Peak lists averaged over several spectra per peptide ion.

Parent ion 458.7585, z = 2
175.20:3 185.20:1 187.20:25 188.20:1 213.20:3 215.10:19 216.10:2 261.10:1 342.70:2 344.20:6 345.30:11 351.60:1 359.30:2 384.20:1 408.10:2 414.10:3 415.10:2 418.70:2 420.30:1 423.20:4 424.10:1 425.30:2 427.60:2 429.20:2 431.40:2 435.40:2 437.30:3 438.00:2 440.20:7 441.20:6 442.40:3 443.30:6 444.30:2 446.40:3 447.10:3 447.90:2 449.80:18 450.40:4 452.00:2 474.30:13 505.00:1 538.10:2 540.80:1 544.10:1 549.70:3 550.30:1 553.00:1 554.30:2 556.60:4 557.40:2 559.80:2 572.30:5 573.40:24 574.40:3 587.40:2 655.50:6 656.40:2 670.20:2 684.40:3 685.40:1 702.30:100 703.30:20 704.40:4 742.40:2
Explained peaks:
y6: 702.30
a2: 187.20
y5: 573.40
y6 13C: 703.30
b2: 215.10
p-H2O++: 449.80
y4: 474.30
y3: 345.30
b4: 443.30
b3: 344.20
b5: 572.30
y6-H2O: 684.40
y5 13C: 574.40
y1: 175.20
b5-H2O: 554.30
b4-H2O: 425.30
b4 13C: 444.30
Proposed peptide: TLEVEGLR
Match confidence: 99%
Other possibilities: n/a
Mods: none | Monoisotopic mass: 915.5025 Da | Matched intensity: 71% | Backbone bonds with an ion: 5 of 7 | Source protein: ADP-ribosylation factor-like protein alp41 (alp41, Q09767) | Location: 54-61 | Order not fixed by the main ion series: T1-L2, G6-L7

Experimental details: Sample source (organism): Schizosaccharomyces pombe. The experiment used CID for fragmentation. MS2 resolution: low (0.5 m/z tolerance).